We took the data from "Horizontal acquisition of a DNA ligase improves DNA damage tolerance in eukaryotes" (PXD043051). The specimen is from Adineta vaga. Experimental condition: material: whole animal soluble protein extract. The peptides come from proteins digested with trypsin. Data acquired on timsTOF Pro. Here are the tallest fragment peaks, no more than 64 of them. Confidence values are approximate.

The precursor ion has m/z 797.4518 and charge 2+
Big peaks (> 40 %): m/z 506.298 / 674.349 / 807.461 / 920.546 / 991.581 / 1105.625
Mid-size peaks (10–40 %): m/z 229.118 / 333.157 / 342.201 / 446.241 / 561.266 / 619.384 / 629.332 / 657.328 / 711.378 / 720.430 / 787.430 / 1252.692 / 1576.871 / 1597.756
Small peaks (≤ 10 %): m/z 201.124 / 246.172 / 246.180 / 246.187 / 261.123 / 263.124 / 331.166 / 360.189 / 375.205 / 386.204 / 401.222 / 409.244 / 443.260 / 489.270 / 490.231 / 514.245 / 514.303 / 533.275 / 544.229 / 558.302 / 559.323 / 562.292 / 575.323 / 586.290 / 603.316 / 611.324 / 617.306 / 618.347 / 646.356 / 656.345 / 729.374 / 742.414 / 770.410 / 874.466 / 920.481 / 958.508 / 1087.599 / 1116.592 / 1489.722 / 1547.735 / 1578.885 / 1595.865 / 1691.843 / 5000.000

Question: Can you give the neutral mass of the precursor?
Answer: 1592.889 Da. Working: subtract the proton mass 1.00728 from the m/z, then multiply by 2.

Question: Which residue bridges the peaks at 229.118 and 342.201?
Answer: The gap amounts to 113.083; the matching residue is leucine or isoleucine (L/I) at residue mass 113.084.

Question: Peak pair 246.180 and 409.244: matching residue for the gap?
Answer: The match is tyrosine (Y): gap 163.064, residue mass 163.063.

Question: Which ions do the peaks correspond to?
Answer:
246.18 → y2
409.24 → y3
506.30 → y4
619.38 → y5
720.43 → y6
807.46 → y7
920.55 → y8
991.58 → y9
1105.63 → y10
1252.69 → y11
229.12 → b2
342.20 → b3
489.27 → b4
603.32 → b5
674.35 → b6
787.43 → b7
874.47 → b8
586.29 → b5-NH3
656.35 → b6-H2O
657.33 → b6-NH3
770.41 → b7-NH3
201.12 → a2
646.36 → a6
261.12 → int. PY
333.16 → int. FNA
360.19 → int. PYV
375.21 → int. LFN
386.20 → int. NAIS
446.24 → int. LFNA

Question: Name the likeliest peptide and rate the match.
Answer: DILFNAISTLPYVK
Probability: 0.99
Runners-up: none found

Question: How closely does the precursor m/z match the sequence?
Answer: The m/z should be 797.4480 in theory, so the error is +4.8 ppm.

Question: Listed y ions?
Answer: y2, y3, y4, y5, y6, y7, y8, y9, y10 and y11.

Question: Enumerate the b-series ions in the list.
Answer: b2, b3, b4, b5, b6, b7 and b8.